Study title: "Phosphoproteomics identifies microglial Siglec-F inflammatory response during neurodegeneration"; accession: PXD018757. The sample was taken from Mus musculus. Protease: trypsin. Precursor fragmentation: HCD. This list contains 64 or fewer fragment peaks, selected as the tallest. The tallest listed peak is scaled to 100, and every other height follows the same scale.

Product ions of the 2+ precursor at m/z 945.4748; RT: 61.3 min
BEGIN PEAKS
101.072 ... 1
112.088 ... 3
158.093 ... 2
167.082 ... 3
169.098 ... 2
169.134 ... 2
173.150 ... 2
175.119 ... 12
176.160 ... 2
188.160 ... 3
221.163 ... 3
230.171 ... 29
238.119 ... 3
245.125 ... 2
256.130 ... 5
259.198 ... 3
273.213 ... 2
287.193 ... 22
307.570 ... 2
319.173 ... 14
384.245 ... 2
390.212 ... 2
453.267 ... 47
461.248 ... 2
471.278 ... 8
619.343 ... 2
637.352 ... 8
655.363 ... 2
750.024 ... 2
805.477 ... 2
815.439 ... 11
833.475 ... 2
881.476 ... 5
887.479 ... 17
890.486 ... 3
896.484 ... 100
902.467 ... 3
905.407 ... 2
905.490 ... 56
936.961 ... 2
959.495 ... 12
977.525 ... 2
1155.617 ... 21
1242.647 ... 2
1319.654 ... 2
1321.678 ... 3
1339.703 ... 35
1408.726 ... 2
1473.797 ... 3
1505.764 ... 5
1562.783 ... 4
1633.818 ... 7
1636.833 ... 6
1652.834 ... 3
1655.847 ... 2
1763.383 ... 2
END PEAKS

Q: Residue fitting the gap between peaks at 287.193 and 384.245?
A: Observed 97.052, residue mass 97.053, matched to proline (P).

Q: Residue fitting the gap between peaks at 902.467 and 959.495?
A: The observed gap, 57.028, agrees with the residue mass of glycine (G), 57.021.

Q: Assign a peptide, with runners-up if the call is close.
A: (tmt)-GPS(ph)PSPVGSPASVAQSR
Confidence: 98%

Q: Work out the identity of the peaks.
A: 175.119 y1 +R | 390.212 y3 +QS | 461.248 y4 +A | 815.439 y8 | 902.467 y9 +S | 959.495 y10 +G | 1155.617 y12 +PV | 1242.647 y13 +S | 1339.703 y14 +P | 287.193 b1 +(tmt)-G | 384.245 b2 +P | 158.093 y1-NH3 | 245.125 y2-NH3 | 1408.726 y15-H3PO4 | 1505.764 y16-H3PO4 | 453.267 b3-H3PO4 | 637.352 b5-H3PO4 | 833.475 b7-H3PO4 | 977.525 b9-H3PO4 | 259.198 a1 | 896.484 parent-H3PO4(2+) | 936.961 parent-NH3(2+) | 169.098 internal-PA | 238.119 internal-SPA-H2O | 256.130 internal-SPA | 101.072 imm(Q) | 112.088 imm(R-NH3) | 230.171 intact tag

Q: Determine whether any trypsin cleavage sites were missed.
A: No, none.